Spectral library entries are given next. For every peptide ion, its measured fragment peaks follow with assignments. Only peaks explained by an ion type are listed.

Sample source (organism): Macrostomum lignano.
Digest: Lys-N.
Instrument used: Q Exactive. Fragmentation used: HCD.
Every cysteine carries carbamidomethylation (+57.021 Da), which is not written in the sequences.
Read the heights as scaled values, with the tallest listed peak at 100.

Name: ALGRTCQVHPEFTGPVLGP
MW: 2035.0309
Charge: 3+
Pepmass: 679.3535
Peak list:
[102.055,6] <immonium E>
[110.072,11] <immonium H>
[116.071,100] <y1>
[120.081,27] <immonium F>
[173.092,95] <y2>
[227.103,7] <PE internal>
[286.176,8] <y3>
[374.171,5] <PEF internal>
[512.262,9] <b9(2+)>
[532.238,5] <PEFTG internal>
[625.310,14] <b11(2+)>
[698.844,11] <b12(2+)>
[740.362,10] <b13-18(2+)>
[749.368,6] <b13(2+)>
[768.873,13] <b14-18(2+)>
[777.879,29] <b14(2+)>
[817.404,7] <b15-18(2+)>
[826.406,12] <b15(2+)>
[875.940,19] <b16(2+)>
[886.458,10] <b8>
[995.518,6] <y10-18>
[1023.516,34] <b9>
END
Confidence in the match: 99%

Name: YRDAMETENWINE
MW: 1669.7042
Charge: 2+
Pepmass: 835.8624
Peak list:
[102.056,12] <immonium E>
[136.076,21] <immonium Y>
[148.061,14] <y1>
[159.092,100] <immonium W>
[228.135,16] <IN internal>
[244.094,14] <y2-18>
[245.077,33] <y2-17>
[262.104,44] <y2>
[637.275,9] <b5>
[648.771,11] <b10(2+)>
[766.318,15] <b6>
[996.409,14] <b8>
[1110.453,46] <b9>
[1268.538,26] <a10>
[1296.534,24] <b10>
[1381.622,19] <a11>
[1409.616,9] <b11>
END
Confidence in the match: 99%

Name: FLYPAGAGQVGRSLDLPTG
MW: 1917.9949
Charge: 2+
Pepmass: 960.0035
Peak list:
[120.081,33] <immonium F>
[136.076,49] <immonium Y>
[141.103,8] <PA-28 internal>
[169.098,10] <PA internal>
[171.113,11] <PT-28 internal>
[177.087,10] <y2>
[199.108,26] <PT internal>
[226.119,10] <PAG internal>
[233.165,45] <a2>
[256.130,9] <y3-18>
[261.160,54] <b2>
[274.140,100] <y3>
[297.156,10] <PAGA internal>
[387.225,9] <y4>
[748.400,11] <y16(2+)>
[915.492,13] <y9>
[1014.559,8] <y10>
[1199.641,19] <y12>
[1327.699,16] <y14>
[1398.737,9] <y15>
[1495.790,38] <y16>
[1532.788,21] <b15>
[1645.873,9] <b16>
END
Confidence in the match: 99%

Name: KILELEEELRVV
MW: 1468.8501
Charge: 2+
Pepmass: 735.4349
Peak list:
[101.108,18] <a1>
[102.056,10] <immonium E>
[199.181,9] <IL-28 internal>
[214.192,13] <a2>
[215.139,10] <LE-28 internal>
[224.176,13] <b2-18>
[225.160,10] <b2-17>
[227.176,8] <IL internal>
[242.187,19] <b2>
[243.134,19] <LE internal>
[327.276,12] <a3>
[337.260,13] <b3-18>
[355.271,14] <b3>
[356.217,9] <ILE internal>
[373.256,10] <y3>
[484.315,7] <b4>
[486.341,28] <y4>
[615.384,14] <y5>
[627.359,12] <b10(2+)>
[744.426,25] <y6>
[873.469,38] <y7>
[986.554,49] <y8>
[1115.596,44] <y9>
[1228.680,100] <y10>
[1341.765,27] <y11>
END
Confidence in the match: 99%